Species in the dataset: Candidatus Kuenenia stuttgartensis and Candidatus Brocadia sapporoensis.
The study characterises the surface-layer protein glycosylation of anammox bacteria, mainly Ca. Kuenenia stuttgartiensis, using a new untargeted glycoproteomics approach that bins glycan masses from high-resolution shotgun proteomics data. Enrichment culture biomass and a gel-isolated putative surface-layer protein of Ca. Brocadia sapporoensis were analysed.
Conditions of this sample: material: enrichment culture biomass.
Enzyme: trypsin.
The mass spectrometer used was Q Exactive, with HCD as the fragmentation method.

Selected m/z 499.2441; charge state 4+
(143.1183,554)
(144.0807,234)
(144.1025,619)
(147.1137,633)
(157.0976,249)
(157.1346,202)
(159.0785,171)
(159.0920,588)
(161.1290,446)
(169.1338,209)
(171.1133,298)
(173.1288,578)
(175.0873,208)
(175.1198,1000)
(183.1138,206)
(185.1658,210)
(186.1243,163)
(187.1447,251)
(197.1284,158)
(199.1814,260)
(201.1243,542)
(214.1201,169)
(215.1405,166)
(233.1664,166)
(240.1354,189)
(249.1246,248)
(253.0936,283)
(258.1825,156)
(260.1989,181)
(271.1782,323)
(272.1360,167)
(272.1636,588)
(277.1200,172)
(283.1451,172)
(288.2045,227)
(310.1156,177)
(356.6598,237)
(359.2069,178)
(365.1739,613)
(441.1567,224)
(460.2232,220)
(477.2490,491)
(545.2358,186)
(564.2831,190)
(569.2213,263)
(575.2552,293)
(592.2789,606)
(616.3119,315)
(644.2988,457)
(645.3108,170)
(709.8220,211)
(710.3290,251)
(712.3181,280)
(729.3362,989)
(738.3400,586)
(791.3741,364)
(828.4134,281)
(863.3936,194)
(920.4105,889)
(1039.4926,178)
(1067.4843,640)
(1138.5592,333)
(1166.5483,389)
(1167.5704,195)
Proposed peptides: not identified
Observed mass: 1992.947 Da